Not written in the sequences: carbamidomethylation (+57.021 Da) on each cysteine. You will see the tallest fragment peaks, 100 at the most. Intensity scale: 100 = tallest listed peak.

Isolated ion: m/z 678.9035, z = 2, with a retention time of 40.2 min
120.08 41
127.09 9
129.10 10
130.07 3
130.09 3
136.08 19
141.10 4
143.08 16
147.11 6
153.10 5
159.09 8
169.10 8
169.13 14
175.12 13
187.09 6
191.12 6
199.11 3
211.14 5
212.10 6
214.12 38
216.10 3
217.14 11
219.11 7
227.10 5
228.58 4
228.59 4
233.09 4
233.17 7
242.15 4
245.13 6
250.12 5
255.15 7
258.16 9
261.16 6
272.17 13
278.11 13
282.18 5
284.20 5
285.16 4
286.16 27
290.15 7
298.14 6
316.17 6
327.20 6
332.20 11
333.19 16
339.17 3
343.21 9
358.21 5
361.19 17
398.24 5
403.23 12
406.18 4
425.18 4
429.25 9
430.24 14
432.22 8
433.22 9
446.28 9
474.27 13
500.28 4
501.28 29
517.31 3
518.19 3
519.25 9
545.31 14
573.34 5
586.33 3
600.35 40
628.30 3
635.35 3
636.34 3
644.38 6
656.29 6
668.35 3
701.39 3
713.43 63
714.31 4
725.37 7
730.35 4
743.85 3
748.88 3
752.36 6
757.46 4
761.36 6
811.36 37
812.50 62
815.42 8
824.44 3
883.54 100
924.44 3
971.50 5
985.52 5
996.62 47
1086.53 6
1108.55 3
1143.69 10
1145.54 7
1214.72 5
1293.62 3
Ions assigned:
120.08,immonium F
141.10,internal-AP-CO
143.08,b2
169.10,internal-AP
175.12,y1
191.12,internal-AF-CO
214.12,b3
219.11,internal-AF
233.17,internal-FL-CO
255.15,y2-NH3
261.16,internal-FL
272.17,y2
284.20,internal-LAV
290.15,internal-AAF
332.20,internal-AFL
333.19,a4
343.21,y3
361.19,b4
398.24,y8-NH3^2
403.23,internal-AAFL
430.24,y4
446.28,a5
474.27,b5
501.28,y5
517.31,a6
545.31,b6
600.35,y6
644.38,b7
713.43,y7
757.46,b8
812.50,y8
883.54,y9
996.62,y10
1143.69,y11
1214.72,y12
Match: AAAFLAVLVASAPR
Estimated probability: 0.99
Modified residues: none
Theoretical neutral mass: 1355.7925 Da
Mass error: -0.1 ppm
Observed mass: 1355.792 Da
Stretches of unproven order: none

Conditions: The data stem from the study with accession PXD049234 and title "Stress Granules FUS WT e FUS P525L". This one is from Homo sapiens. Conditions of this sample: material: stress granule immunoprecipitate; genotype: FUS wild type; treatment: anti-GFP pull-down (GFP-G3BP1); stress: sodium arsenite 0.5 mM. The digest was prepared with trypsin. Fragmentation was carried out by HCD, with Orbitrap Exploris 480 as the instrument.